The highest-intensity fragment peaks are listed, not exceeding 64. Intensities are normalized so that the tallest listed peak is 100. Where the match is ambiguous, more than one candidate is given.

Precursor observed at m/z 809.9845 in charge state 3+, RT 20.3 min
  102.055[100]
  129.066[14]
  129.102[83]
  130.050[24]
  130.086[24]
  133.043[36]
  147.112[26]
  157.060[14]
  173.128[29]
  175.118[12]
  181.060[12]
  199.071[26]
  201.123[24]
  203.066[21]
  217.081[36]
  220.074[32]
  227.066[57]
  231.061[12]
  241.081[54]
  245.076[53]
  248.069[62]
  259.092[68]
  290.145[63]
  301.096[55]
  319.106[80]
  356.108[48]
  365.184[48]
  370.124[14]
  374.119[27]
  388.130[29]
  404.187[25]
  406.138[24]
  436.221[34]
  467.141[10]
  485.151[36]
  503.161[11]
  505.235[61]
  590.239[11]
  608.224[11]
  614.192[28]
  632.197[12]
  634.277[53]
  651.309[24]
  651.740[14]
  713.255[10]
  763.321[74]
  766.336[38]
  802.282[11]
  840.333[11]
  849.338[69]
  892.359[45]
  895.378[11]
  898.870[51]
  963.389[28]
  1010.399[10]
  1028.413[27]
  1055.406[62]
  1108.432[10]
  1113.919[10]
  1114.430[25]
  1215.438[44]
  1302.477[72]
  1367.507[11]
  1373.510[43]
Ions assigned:
a1: 102.06
internal-SD: 203.07
a2: 217.08
b2-H2O: 227.07
internal-EE-H2O: 241.08
b2: 245.08
internal-EE: 259.09
y2: 290.15
b3-H2O: 356.11
b3: 374.12
y3: 404.19
b4-H2O: 485.15
b4: 503.16
y4: 505.24
b5-H2O: 614.19
b5: 632.20
y5: 634.28
b6-H2O: 713.26
y6: 763.32
y15-H2O^2+: 840.33
y15^2+: 849.34
y7: 892.36
y16^2+: 898.87
y17^2+: 963.39
y9: 1108.43
b12-H2O: 1302.48
y12: 1367.51
Match: EDEEEVSDKGSDSEEEETNRD - 99%
PTMs: none
Bonds covered: 13 of 20
From protein: Translocation protein SEC63 homolog (SEC63, Q9UGP8)
Location: 564-584
Order taken from the database: E1-D2, S7-K9, G10-D12, S13-E14, R20-D21

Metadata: Organism of origin: Homo sapiens. Sample details: method: strong cation exchange fractionation; extract: strong cation exchange peptide fraction; fraction: SCX fraction 2. Ion dissociation was performed by HCD.